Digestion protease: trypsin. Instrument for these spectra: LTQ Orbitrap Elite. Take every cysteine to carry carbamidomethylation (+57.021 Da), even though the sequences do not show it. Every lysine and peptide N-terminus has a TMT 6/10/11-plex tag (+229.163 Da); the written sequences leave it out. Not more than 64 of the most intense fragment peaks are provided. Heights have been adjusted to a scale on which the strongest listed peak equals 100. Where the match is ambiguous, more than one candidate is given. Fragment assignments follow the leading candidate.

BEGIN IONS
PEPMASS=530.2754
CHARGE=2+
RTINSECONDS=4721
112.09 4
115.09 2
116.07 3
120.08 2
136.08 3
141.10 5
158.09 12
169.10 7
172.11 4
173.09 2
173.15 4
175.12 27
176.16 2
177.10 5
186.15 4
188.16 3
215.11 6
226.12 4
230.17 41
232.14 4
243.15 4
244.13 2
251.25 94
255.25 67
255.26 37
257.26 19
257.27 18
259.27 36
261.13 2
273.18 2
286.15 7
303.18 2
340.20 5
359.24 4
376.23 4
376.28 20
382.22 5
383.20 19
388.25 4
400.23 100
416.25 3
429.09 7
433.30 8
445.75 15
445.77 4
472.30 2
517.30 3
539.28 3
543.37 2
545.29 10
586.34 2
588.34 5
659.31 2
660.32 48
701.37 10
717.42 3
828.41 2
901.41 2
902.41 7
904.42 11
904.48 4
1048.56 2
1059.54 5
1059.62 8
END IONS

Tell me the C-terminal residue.
Arginine [R].

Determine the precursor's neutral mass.
Take the m/z, subtract 1.00728, multiply what remains by 2, and you get 1058.536 Da.

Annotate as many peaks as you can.
y1 +R at 175.12, y2 +G at 232.14, y3 +A at 303.18, y4 +P at 400.23, b1 +W at 416.25, b2 +E at 545.29, b3 +D at 660.32, b5 +PA at 828.41, y1-NH3 at 158.09, y2-NH3 at 215.11, y3-NH3 at 286.15, y4-H2O at 382.22, y4-NH3 at 383.20, a1 at 388.25, a2 at 517.30, p at 1059.54, internal PAG at 226.12, imm. R-NH3 at 112.09, whole tag at 230.17

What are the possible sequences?
WEDPAGR [0.99]

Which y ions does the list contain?
y1, y2, y3 and y4.

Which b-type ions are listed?
b1, b2, b3 and b5.